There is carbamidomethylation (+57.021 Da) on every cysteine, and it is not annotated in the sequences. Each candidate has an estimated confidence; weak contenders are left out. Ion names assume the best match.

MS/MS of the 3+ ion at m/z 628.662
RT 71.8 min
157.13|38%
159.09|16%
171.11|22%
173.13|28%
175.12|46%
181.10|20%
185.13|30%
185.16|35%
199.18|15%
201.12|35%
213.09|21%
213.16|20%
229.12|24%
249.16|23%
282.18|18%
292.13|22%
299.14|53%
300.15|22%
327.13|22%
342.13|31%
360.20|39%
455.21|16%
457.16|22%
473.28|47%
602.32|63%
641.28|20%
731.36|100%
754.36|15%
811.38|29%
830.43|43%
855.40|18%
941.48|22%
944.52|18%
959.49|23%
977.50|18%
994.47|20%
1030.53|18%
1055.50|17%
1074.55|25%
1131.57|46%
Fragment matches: 175.12: y1 +R, 360.20: y3 +AN, 473.28: y4 +L, 602.32: y5 +E, 731.36: y6 +E, 830.43: y7 +V, 977.50: y8 +F, 1074.55: y9 +P, 1131.57: y10 +G, 185.13: b2 +AL, 300.15: b3 +D, 959.49: y8-H2O, 157.13: a2, 171.11: int(IG), 201.12: int(LD-CO), 213.09: int(DP), 229.12: int(LD)
Match: ALDPNEIGPFVEELANR 90%
Mods: none
Molecular formula: C83H130N22O28
Bonds covered: 11 of 16
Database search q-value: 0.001
Measured neutral mass: 1882.964 Da

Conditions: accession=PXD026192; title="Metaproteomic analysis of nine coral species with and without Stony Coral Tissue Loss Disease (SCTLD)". Experimental condition: organism: Diploria labyrinthiformis; material: coral nubbin (tissue with skeleton). enzyme=trypsin. Acquisition instrument: Orbitrap Fusion Lumos.